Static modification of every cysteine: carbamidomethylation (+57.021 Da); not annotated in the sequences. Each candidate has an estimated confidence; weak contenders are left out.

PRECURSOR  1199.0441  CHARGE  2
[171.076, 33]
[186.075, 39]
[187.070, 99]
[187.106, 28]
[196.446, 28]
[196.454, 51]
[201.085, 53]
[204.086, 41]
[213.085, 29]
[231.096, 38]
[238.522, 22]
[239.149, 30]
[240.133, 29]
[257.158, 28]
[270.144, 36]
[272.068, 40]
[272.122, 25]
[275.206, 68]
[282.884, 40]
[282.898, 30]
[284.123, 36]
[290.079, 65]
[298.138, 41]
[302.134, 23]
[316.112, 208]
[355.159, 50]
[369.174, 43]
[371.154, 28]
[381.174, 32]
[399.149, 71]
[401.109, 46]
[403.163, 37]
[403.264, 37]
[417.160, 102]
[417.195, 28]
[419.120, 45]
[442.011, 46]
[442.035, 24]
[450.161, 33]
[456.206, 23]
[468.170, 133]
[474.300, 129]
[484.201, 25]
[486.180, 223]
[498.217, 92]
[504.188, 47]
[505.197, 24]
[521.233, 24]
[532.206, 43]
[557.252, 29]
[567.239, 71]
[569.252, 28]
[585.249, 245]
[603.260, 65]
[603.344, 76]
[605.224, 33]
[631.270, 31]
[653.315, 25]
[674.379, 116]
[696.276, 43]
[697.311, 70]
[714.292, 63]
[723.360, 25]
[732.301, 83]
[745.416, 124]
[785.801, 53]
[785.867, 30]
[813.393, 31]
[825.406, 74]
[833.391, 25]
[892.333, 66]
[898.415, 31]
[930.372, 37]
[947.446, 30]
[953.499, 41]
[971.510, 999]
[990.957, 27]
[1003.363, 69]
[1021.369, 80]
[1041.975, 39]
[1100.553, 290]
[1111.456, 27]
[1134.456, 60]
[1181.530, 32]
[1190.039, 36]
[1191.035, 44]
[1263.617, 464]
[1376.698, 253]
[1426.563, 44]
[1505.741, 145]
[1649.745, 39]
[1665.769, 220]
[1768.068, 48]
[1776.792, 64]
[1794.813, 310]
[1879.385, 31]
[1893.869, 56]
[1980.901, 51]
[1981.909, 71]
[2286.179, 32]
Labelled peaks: 275.206 -> y2, 403.264 -> y3, 474.300 -> y4, 603.344 -> y5, 674.379 -> y6, 745.416 -> y7, 971.510 -> y9, 1100.553 -> y10, 1263.617 -> y11, 1376.698 -> y12, 1505.741 -> y13, 1665.769 -> y14, 833.391 -> y14++, 1794.813 -> y15, 1893.869 -> y16, 947.446 -> y16++, 1980.901 -> y17, 990.957 -> y17++, 187.070 -> b2, 316.112 -> b3, 417.160 -> b4, 504.188 -> b5, 603.260 -> b6, 732.301 -> b7, 892.333 -> b8, 1021.369 -> b9, 1134.456 -> b10, 1426.563 -> b12, 953.499 -> y9-H2O, 1776.792 -> y15-H2O, 399.149 -> b4-H2O, 486.180 -> b5-H2O, 585.249 -> b6-H2O, 714.292 -> b7-H2O, 1003.363 -> b9-H2O, 1190.039 -> precursor-H2O++, 187.106 -> internal-SV, 201.085 -> internal-AE, 213.085 -> internal-ET-H2O, 231.096 -> internal-ET, 257.158 -> internal-QK, 272.068 -> internal-EC-H2O, 272.122 -> internal-EAA, 284.123 -> internal-AET-H2O, 290.079 -> internal-EC, 298.138 -> internal-PEA, 302.134 -> internal-AET, 369.174 -> internal-PEAA, 401.109 -> internal-ECE-H2O, 403.163 -> internal-CEI, 417.195 -> internal-ETSV, 419.120 -> internal-ECE, 498.217 -> internal-PEAAE, 532.206 -> internal-ECEI, 569.252 -> internal-PEAAEA, 1981.909 -> y17 isotope
Peptide: DAETSVECEIYEPEAAEAQKK (0.99)
Mods: only the fixed ones | Elemental formula: C100H157N25O41S | Calculated mass: 2396.0690 Da | Backbone bonds with an ion: 17 of 20 | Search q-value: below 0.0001 | From protein: Fetuin B (LOC115591718, A0A671VS13) | Neutral mass: 2396.074 Da | Stretches of unproven order: D1-A2, P13-E14

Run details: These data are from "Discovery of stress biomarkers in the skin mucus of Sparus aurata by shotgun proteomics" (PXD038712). Source species: Sparus aurata. Experimental condition: material: skin mucus; treatment: hypoxia. For digestion, trypsin was used. Instrument for these spectra: Q Exactive.